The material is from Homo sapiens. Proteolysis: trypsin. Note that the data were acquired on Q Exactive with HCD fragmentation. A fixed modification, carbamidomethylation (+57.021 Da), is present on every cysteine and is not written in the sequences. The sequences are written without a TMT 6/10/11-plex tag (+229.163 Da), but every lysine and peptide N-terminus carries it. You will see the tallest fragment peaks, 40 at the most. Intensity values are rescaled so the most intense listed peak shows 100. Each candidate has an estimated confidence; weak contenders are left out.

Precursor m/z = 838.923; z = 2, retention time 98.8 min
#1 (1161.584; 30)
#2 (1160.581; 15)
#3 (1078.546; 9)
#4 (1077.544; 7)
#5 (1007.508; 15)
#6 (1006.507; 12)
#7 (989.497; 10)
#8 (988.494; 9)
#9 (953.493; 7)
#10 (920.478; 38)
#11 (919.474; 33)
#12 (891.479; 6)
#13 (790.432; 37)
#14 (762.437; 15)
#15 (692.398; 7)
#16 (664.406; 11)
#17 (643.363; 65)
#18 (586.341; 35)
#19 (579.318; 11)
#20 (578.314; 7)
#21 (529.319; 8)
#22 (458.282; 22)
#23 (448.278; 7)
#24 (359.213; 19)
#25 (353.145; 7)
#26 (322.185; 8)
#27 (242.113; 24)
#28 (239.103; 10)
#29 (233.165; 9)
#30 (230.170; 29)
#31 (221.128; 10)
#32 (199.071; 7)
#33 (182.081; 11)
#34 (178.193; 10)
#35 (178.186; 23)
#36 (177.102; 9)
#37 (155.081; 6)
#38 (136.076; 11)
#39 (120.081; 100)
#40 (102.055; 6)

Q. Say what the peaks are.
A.
102.055: imm. E
120.081: imm. F
136.076: imm. Y
182.081: y1
230.170: whole tag
239.103: y2
359.213: b1
458.282: b2
586.341: b3
643.363: b4
762.437: a5
790.432: b5
891.479: a6
919.474: b6
920.478: b6 iso1
988.494: b7-H2O
989.497: b7-H2O iso1
1006.507: b7
1007.508: b7 iso1
1077.544: b8
1078.546: b8 iso1
1160.581: b9-H2O

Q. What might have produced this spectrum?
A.
#1 EVQGFESATFLGY (confidence 99%)

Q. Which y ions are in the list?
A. y1 and y2.

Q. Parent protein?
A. Gelsolin (GSN, P06396), residues 148 to 160; the same sequence is also encoded elsewhere (other genes: 1).

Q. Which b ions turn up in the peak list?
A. b1, b2, b3, b4, b5, b6, b7 and b8.